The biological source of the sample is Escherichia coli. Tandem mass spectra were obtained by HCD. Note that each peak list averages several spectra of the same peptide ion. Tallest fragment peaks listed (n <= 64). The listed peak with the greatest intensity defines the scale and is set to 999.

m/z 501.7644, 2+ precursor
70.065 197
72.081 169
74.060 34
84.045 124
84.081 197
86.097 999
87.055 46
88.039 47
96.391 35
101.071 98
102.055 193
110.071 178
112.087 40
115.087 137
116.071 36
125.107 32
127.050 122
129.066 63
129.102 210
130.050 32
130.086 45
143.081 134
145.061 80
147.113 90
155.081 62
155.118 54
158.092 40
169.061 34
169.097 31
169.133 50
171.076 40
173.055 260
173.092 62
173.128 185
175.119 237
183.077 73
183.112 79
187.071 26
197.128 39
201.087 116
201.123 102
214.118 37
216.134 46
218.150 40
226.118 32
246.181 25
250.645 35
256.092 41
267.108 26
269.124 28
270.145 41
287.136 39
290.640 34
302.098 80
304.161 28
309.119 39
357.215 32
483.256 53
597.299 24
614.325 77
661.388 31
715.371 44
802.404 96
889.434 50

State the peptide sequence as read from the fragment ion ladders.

Precursor m/z 501.7644 at 2+ works out to 1001.514 Da neutral mass.

From the C-terminus, the y series, with water plus one proton (19.018) as its origin:
y1 175.119: +156.101 = R
y2 304.161: +129.042 = E
y 614.325: +310.164 = an open gap
y 715.371: +101.046 = T
y 802.404: +87.033 = S
y 889.434: +87.030 = S
End of the y ladder to MH+: 113.09 = L/I

Together the steps give LSST[310.164]ER, with each open stretch written as its mass. L is written for L/I.

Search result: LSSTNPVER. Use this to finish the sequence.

310.164: NPV, 310.164 by calculation
Total: 1001.514 Da calculated, 1001.514 Da from the precursor.

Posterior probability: 99%
Fragment assignments:
* 70.065 = imm P
* 72.081 = imm V
* 74.060 = imm T
* 84.045 = imm E-H2O
* 86.097 = imm L/I
* 87.055 = imm N
* 102.055 = imm E
* 112.087 = imm R-NH3
* 158.092 = y1-NH3
* 169.133 = int. PV-CO
* 173.128 = a2
* 175.119 = y1
* 183.112 = b2-H2O
* 197.128 = int. PV
* 201.123 = b2
* 250.645 = y4(2+)
* 270.145 = b3-H2O
* 287.136 = y2-NH3
* 304.161 = y2
* 483.256 = y4-NH3
* 597.299 = y5-NH3
* 614.325 = y5
* 715.371 = y6
* 802.404 = y7
* 889.434 = y8